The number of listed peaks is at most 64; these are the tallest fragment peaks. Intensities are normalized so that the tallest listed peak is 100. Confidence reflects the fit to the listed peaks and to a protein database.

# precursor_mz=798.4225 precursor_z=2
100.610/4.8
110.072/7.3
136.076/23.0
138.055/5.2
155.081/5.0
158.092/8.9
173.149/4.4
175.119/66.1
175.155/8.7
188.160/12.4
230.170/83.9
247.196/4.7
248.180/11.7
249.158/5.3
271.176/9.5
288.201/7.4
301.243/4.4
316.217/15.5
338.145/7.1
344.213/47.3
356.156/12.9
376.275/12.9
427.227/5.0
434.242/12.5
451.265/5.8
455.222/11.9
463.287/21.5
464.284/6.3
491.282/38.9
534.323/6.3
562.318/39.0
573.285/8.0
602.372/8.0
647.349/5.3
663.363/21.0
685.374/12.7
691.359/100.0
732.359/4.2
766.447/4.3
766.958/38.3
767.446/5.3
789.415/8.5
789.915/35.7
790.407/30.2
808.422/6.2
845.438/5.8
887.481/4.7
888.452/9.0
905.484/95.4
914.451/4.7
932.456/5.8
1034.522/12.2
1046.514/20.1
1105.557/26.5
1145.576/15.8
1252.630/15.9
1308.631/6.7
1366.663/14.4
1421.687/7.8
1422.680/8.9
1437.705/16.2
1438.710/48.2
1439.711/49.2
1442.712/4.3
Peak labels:
m/z 175.12: y1 +R
m/z 288.20: y2 +L
m/z 451.27: y3 +Y
m/z 808.42: y7
m/z 905.48: y8 +P
m/z 1034.52: y9 +E
m/z 1105.56: y10 +A
m/z 1252.63: y11 +F
m/z 344.21: b1 +(+229.16)-N
m/z 491.28: b2 +F
m/z 562.32: b3 +A
m/z 691.36: b4 +E
m/z 845.44: b6 +PG
m/z 932.46: b7 +S
m/z 1046.51: b8 +N
m/z 1145.58: b9 +V
m/z 1308.63: b10 +Y
m/z 158.09: y1-NH3
m/z 271.18: y2-NH3
m/z 434.24: y3-NH3
m/z 647.35: y5-NH3
m/z 887.48: y8-H2O
m/z 888.45: y8-NH3
m/z 914.45: b7-H2O
m/z 316.22: a1
m/z 463.29: a2
m/z 534.32: a3
m/z 663.36: a4
m/z 789.42: precursor-H2O 2+
m/z 789.92: precursor-NH3 2+
m/z 155.08: internal-PG
m/z 356.16: internal-PGSN
m/z 455.22: internal-PGSNV
m/z 136.08: Y immonium
m/z 230.17: cleaved tag
Suggested sequence: (+229.16)-NFAEPGSNVYLR (almost certain)
Elemental formula: C69[13C]4H111N18[15N]O21
Calculated mass: 1594.8306 Da
Mass error: -0.1 ppm
Bonds covered: 11 of 11
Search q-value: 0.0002
Protein match: Glycogen debranching enzyme (AGL, A0A8V0ZQ64)
Protein positions: 469-480
Residues whose order the peaks leave open: none

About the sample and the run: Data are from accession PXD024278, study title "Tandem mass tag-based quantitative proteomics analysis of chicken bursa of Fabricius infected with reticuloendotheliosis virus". Organism(s): Gallus gallus. The peptides result from digestion with trypsin. For these measurements the instrument was Q Exactive Plus and fragmentation was done by HCD.